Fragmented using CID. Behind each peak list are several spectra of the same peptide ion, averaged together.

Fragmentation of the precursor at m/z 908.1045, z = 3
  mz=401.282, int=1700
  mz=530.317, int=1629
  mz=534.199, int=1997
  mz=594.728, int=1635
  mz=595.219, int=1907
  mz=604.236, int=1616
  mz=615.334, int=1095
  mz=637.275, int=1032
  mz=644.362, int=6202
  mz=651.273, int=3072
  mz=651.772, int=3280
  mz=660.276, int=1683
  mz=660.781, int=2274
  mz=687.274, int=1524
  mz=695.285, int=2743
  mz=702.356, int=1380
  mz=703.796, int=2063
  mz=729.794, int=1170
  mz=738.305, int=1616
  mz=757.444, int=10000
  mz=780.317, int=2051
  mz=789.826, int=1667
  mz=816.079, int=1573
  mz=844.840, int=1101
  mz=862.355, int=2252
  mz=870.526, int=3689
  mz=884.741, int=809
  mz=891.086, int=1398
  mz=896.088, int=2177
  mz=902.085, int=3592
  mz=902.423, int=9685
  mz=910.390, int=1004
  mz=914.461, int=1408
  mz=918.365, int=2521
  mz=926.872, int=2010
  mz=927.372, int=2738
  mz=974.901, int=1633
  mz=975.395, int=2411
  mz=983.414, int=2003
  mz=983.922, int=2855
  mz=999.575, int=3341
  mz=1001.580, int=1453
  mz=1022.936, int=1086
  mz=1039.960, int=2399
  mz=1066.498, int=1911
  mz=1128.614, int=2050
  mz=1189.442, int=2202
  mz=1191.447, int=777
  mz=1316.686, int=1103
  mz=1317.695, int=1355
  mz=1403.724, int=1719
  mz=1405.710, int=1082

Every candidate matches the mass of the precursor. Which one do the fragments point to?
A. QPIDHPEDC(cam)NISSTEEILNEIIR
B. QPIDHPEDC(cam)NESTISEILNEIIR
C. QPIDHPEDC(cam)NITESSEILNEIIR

It's A: QPIDHPEDC(cam)NISSTEEILNEIIR.

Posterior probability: 99%
Identified fragments: y3 401.28 | y4 530.32 | y5 644.36 | y6 757.44 | y7 870.53 | y8 999.58 | y9 1128.61 | y10++ 615.33 | y11 1316.69 | y12 1403.72 | y12++ 702.36 | y18++ 1066.50 | b11++ 660.28 | b12++ 703.80 | b15++ 862.36 | b16++ 926.87 | b17++ 983.41 | b18++ 1039.96 | b10-NH3 1189.44 | b10-H2O++ 594.73 | b10-NH3++ 595.22 | b11-H2O++ 651.27 | b11-NH3++ 651.77 | b12-NH3++ 695.29 | b13-H2O++ 738.31 | b16-NH3++ 918.37 | b17-NH3++ 974.90 | p-H2O+++ 902.09 | p-NH3+++ 902.42 | b11++ 13C 660.78 | b16++ 13C 927.37 | b17-NH3++ 13C 975.40 | b17++ 13C 983.92 | y11 13C 1317.70